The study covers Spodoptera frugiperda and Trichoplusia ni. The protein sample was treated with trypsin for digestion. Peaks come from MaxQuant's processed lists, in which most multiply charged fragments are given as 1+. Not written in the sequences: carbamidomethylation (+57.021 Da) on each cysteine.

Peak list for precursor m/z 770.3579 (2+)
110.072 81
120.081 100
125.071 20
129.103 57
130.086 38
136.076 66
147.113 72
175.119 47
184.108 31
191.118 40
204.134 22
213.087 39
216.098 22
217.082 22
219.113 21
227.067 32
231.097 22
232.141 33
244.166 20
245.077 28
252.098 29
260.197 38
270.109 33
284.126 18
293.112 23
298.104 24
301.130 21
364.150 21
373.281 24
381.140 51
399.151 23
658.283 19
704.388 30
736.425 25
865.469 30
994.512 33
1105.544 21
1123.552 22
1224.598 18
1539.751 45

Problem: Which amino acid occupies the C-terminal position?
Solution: Lysine (K).

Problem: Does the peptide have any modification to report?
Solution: No, none.

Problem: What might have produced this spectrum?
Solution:
* EDATEEEAYEILK, 0.99

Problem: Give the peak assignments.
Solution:
147.113 y1
136.076 Imm-Y
129.103 y1-H2O
130.086 y1-NH3
260.197 y2
994.512 y8
227.067 b2-H2O
865.469 y7
245.077 b2
736.425 y6
298.104 b3-H2O
373.281 y3
399.151 b4-H2O
1123.552 y9
217.082 a2
364.150 int. EAY
1105.544 y9-H2O
1224.598 y10

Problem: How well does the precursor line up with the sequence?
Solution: The m/z calculates to 770.3567, so the error is +1.6 ppm.

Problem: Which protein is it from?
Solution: Proteasome subunit beta (LOC118281880, A0A2H1VJ26, Spodoptera frugiperda), residues 154 to 166.

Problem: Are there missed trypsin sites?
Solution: No missed sites.